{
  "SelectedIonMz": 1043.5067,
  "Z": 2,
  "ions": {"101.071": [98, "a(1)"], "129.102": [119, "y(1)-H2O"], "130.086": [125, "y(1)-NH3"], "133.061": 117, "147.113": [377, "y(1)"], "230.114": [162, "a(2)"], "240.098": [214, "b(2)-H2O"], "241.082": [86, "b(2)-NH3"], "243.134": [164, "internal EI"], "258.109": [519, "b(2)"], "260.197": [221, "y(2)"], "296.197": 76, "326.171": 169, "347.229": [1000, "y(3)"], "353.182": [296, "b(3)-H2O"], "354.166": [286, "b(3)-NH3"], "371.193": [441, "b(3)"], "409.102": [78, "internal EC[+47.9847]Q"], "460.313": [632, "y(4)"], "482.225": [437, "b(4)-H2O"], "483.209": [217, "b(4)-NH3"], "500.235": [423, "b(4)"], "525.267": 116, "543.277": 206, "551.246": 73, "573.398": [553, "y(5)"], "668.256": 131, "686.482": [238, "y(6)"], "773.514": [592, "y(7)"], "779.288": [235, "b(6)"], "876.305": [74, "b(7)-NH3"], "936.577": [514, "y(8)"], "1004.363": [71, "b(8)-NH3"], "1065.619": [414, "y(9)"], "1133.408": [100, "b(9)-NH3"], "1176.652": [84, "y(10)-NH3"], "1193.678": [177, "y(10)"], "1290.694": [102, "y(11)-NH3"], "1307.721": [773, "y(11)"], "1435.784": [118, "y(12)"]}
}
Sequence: QEIEC[+47.9847]QNQEYSLLLSIK [90%]
PTMs: trioxidation on C5 | Theoretical neutral mass: 2084.9936 Da | Precursor mass error: +2.5 ppm | Matched intensity: 92% | Cleavages seen: 15 of 16 | Measured neutral mass: 2084.999 Da

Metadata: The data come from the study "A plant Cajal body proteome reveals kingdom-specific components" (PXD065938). Sample organism: Nicotiana benthamiana. Experimental condition: material: leaf; extract: streptavidin-enriched biotinylated proteins; treatment: biotin labelling; method: Q Exactive HF, top7; pooled peak list. Protein cleavage by trypsin. Peaks come from MaxQuant's processed lists, in which most multiply charged fragments are given as 1+.